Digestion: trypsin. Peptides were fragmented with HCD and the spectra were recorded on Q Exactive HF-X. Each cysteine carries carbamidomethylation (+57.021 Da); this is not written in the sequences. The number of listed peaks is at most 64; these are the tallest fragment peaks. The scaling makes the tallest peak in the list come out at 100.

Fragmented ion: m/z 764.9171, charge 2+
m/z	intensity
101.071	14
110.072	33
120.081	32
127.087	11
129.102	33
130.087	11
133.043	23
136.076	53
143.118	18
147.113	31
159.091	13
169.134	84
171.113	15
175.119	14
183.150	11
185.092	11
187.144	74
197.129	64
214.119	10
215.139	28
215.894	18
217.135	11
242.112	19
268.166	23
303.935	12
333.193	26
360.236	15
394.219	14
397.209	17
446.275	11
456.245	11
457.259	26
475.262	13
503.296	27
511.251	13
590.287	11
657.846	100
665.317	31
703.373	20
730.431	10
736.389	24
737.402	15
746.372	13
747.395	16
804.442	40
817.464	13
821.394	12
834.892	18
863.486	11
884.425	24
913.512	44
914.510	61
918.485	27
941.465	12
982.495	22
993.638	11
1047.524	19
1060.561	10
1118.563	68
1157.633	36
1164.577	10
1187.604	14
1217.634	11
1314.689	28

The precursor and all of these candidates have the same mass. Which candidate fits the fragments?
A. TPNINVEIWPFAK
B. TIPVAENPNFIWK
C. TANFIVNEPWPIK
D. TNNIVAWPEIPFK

B = TIPVAENPNFIWK. Matched b and y fragment ions: 1 for A, 11 for B, 1 for C and 1 for D.

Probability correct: 90%
Marked peaks:
147.113	y1
333.193	y2
446.275	y3
804.442	y6
918.485	y7
1047.524	y8
1118.563	y9
1217.634	y10
1314.689	y11
657.846	y11²⁺
215.139	b2
129.102	y1-H2O
130.087	y1-NH3
197.129	b2-H2O
187.144	a2
268.166	int. PVA
397.209	int. PVAE
511.251	int. PVAEN
120.081	imm. F
159.091	imm. W